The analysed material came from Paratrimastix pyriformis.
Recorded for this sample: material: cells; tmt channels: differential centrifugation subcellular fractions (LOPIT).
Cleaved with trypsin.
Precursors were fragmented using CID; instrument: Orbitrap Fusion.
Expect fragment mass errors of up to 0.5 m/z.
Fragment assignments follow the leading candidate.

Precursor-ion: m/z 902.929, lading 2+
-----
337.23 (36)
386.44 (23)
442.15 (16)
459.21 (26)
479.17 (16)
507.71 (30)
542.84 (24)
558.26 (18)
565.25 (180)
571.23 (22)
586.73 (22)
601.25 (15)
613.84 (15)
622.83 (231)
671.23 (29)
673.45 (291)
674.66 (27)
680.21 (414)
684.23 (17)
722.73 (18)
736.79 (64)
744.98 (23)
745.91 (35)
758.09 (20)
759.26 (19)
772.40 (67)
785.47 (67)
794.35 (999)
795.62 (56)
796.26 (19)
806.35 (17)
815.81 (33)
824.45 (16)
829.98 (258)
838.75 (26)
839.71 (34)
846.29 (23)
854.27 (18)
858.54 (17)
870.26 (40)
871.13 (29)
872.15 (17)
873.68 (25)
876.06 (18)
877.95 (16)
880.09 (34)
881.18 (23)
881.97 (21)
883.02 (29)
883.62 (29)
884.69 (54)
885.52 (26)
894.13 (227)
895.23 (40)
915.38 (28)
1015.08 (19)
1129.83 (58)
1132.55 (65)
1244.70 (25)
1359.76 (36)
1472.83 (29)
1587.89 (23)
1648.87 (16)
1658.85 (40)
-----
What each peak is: 794.35 -> b13^2, 680.21 -> b11^2, 673.45 -> b4, 829.98 -> b14^2, 622.83 -> b10^2, 894.13 -> precursor-H2O^2, 565.25 -> b9^2, 772.40 -> b5, 1132.55 -> y11, 1658.85 -> b14, 1359.76 -> b11, 1472.83 -> b12, 883.62 -> b6-NH3, 1244.70 -> b10, 386.44 -> b1, 1587.89 -> b13
Putative peptide: [+229.1629]-RATDVQGGDDDLDAQ (prob. 99%)
Mods: a TMT 6/10/11-plex tag on the N-terminus
Formula: C69[13C]4H118N21[15N]O31
Explained intensity: 69%
Cleavages seen: 9 of 14
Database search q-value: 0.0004
Taxon: Paratrimastix pyriformis
Precursor neutral mass: 1803.843 Da
Residues the ladder does not order: A2-D4, Q6-D9